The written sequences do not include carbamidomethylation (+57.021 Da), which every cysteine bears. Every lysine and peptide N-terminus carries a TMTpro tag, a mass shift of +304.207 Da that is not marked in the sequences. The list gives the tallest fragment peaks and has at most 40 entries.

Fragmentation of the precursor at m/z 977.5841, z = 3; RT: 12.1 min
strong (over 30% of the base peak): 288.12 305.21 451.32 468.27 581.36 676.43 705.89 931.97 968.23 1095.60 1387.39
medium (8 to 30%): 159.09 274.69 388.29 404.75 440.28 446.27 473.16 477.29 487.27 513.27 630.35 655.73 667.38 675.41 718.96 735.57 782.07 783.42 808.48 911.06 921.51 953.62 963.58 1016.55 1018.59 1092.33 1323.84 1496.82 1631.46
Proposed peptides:
* YIINTADISTVIVDKPQK, 90%
Calculated monoisotopic mass: 2929.7310 Da
Precursor error: -0.2 ppm
Protein: Long-chain-fatty-acid--CoA ligase 6 (ACSL6, Q9UKU0)
Organism: Homo sapiens
Precursor neutral mass: 2929.730 Da
What each peak is: 288.12 [int(TAD)], 305.21 [tag ion], 440.28 [a1], 451.32 [y1], 468.27 [b1], 581.36 [b2], 676.43 [y3], 808.48 [b4], 1095.60 [b7]

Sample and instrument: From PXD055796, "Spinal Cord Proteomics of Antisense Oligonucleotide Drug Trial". Sample source (organism): Homo sapiens. Sample conditions: run type: fraction series; material: spinal cord tissue; extract: high-pH reversed-phase peptide fraction; fraction: 23. The peptides result from digestion with trypsin. These are HCD spectra acquired on Orbitrap Astral.